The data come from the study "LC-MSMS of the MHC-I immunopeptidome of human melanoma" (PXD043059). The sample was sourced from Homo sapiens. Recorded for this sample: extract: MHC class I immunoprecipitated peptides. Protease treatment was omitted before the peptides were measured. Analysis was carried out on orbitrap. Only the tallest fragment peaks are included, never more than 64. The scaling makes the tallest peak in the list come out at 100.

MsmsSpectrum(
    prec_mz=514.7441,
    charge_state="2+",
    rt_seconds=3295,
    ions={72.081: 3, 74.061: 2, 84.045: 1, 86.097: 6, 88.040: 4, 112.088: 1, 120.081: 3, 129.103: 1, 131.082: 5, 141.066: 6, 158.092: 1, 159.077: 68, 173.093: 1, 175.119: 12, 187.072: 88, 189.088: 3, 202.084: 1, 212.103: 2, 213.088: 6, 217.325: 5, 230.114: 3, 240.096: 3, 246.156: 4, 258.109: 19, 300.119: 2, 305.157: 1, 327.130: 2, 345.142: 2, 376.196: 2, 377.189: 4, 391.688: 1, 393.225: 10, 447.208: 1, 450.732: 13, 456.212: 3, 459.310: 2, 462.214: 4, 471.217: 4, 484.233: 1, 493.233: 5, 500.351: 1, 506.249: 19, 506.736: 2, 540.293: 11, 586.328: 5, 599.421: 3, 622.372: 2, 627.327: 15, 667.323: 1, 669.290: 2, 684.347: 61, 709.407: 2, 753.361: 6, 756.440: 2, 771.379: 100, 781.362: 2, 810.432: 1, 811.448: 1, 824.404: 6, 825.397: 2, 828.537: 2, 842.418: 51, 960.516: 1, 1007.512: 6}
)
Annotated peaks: 88.040 [a1], 112.088 [immonium R-17], 120.081 [immonium F], 158.092 [y1-17], 159.077 [a2], 175.119 [y1], 187.072 [b2], 230.114 [a3], 240.096 [b3-18], 246.156 [y2], 258.109 [b3], 327.130 [b4-18], 345.142 [b4], 376.196 [y3-17], 377.189 [y7-18^2+], 393.225 [y3], 540.293 [y4], 627.327 [y5], 667.323 [y6-17], 684.347 [y6], 771.379 [y7], 824.404 [y8-18], 825.397 [y8-17], 842.418 [y8]
Ranking:
- DAASGSFFAR, 99%
Modifications: none
Elemental formula: C45H65N13O15
Calculated monoisotopic mass: 1027.4723 Da
Explained intensity: 78%
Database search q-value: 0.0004
Protein match: GAS2-like protein 3 (GAS2L3, Q86XJ1)
Location: 113-122
Taxon: Homo sapiens
Order not fixed by the main ion series: D1-A2